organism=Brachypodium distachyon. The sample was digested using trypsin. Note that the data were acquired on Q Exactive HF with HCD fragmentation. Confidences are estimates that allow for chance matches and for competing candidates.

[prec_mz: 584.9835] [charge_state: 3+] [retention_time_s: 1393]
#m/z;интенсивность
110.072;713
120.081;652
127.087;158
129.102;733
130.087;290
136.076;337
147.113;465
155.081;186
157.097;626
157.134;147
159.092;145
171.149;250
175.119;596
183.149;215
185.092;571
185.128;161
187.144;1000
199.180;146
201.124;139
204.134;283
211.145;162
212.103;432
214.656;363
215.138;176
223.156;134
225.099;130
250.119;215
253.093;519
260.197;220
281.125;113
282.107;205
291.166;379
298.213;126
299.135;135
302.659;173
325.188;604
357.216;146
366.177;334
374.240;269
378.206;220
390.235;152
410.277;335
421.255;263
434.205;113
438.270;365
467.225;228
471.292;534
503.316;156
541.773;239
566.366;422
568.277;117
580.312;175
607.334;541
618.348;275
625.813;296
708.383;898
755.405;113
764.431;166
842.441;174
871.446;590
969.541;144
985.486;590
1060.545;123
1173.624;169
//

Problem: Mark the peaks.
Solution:
- 147.11: y1
- 204.13: y2
- 291.17: y3
- 390.24: y4
- 503.32: y5
- 618.35: y6
- 755.41: y7
- 378.21: y7 2+
- 842.44: y8
- 1060.55: y10
- 1173.62: y11
- 215.14: b2
- 467.23: b4
- 580.31: b5
- 764.43: b7
- 625.81: b11 2+
- 129.10: y1-H2O
- 130.09: y1-NH3
- 187.14: a2
- 298.21: internal ILA
- 357.22: internal IVSG
- 366.18: internal LDH
- 110.07: Imm-H
- 120.08: Imm-F

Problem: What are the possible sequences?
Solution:
1) TLDHILAFSHDIVSGK - 0.99